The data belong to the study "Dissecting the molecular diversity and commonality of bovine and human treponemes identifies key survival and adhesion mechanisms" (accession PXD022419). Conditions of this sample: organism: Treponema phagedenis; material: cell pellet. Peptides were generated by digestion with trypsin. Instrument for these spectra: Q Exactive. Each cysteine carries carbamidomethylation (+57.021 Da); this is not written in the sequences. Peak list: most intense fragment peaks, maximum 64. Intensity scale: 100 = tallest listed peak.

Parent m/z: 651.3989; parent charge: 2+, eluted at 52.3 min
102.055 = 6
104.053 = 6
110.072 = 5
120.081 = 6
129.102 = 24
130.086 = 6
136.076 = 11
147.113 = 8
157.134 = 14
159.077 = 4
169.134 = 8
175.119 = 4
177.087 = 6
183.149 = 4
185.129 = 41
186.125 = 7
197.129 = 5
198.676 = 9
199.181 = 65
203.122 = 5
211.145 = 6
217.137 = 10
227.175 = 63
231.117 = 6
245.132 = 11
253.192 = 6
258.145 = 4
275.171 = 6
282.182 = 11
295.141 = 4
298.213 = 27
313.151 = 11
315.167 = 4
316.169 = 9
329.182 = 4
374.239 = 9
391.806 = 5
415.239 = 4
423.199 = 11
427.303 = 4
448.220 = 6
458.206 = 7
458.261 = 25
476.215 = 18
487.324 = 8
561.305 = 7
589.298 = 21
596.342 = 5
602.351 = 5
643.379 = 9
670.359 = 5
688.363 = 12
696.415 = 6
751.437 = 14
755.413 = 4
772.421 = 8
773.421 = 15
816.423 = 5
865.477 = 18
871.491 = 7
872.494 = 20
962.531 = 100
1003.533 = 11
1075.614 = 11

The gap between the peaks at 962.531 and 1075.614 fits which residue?
gap=113.083; residue=leucine or isoleucine (L/I); residue mass=113.084

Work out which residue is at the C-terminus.
K, that is, lysine.

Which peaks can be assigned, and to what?
* 147.113 = y1 +K
* 275.171 = y2 +Q
* 374.239 = y3 +V
* 487.324 = y4 +I
* 751.437 = y6 +TY
* 865.477 = y7 +N
* 962.531 = y8 +P
* 1075.614 = y9 +I
* 227.175 = b2 +II
* 129.102 = y1-H2O
* 130.086 = y1-NH3
* 258.145 = y2-NH3
* 199.181 = a2
* 183.149 = internal IP-CO
* 211.145 = internal IP
* 295.141 = internal PNT-H2O
* 313.151 = internal PNT
* 476.215 = internal PNTY
* 589.298 = internal PNTYI
* 688.363 = internal PNTYIV
* 136.076 = Imm-Y

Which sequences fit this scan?
IIIPNTYIVQK [firm, 99%]
Probable second peptide in the scan: IALMVEGKPLASA [z=2] - y2 177.087, b2 185.129, b3 298.213, y5 458.261, y7 643.379, y8 772.421, y9 871.491